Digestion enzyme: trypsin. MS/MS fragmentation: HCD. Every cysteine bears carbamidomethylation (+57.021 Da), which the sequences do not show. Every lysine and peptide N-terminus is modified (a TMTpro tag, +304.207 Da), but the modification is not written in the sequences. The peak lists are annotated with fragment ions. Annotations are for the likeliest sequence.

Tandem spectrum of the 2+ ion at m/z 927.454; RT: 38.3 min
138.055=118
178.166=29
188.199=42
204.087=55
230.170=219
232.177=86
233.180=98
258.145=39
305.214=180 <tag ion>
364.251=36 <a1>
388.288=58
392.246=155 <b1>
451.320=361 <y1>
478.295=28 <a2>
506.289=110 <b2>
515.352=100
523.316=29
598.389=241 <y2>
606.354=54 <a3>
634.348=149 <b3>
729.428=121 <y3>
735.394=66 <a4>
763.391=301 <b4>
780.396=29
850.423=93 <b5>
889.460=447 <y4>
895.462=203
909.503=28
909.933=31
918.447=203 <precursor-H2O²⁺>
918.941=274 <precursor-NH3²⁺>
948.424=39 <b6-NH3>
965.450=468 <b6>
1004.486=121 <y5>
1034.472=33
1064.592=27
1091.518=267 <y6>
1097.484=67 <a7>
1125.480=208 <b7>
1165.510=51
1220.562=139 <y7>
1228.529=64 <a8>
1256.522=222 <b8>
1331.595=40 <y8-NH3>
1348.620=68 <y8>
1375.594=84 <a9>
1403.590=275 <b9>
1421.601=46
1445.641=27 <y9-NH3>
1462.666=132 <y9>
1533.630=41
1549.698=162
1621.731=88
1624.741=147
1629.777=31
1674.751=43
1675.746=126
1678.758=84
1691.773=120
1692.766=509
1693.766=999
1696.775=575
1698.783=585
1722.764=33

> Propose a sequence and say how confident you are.
SNQESDCMFK
Match probability: 0.99
Runners-up: none

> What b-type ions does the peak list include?
b1, b2, b3, b4, b5, b6, b7, b8 and b9.